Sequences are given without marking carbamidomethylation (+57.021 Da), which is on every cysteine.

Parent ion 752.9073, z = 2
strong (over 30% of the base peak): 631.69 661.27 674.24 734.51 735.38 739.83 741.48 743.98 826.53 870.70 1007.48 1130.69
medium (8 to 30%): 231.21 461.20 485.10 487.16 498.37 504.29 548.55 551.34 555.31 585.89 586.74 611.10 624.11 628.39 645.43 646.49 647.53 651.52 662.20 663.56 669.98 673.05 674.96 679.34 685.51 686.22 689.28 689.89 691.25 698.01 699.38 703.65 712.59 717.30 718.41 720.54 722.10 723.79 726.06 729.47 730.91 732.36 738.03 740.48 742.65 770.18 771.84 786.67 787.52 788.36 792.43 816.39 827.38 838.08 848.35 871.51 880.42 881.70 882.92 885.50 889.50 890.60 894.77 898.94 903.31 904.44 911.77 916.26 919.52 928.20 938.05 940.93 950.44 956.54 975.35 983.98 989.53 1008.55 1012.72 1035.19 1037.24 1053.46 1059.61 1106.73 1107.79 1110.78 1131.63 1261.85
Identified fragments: 1007.48 (y9), 743.98 (prec-H2O^2), 1130.69 (b11), 1261.85 (b12), 1106.73 (y10), 718.41 (b7), 787.52 (y7), 1008.55 (y9 iso1), 555.31 (b6), 1131.63 (b11 iso1), 1107.79 (y10 iso1), 904.44 (b9), 498.37 (b5), 950.44 (y8), 788.36 (y7 iso1)
Candidates:
#1 DGILVGYGELLMPK	99%
PTMs: none; Precursor mass error: -0.4 ppm; Observed mass: 1503.800 Da; Residues whose order the peaks leave open: D1-L4, G8-E9, P13-K14

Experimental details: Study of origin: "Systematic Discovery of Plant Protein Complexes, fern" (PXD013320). Taxonomy: Ceratopteris richardii. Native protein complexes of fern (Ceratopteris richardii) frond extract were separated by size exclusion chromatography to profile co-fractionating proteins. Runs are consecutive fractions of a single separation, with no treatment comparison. Experimental condition: run type: fraction series; material: frond extract; extract: native extract, size exclusion chromatography. Protease: trypsin. Spectrometer: Orbitrap Fusion. Fragment m/z values are accurate only to about 0.5.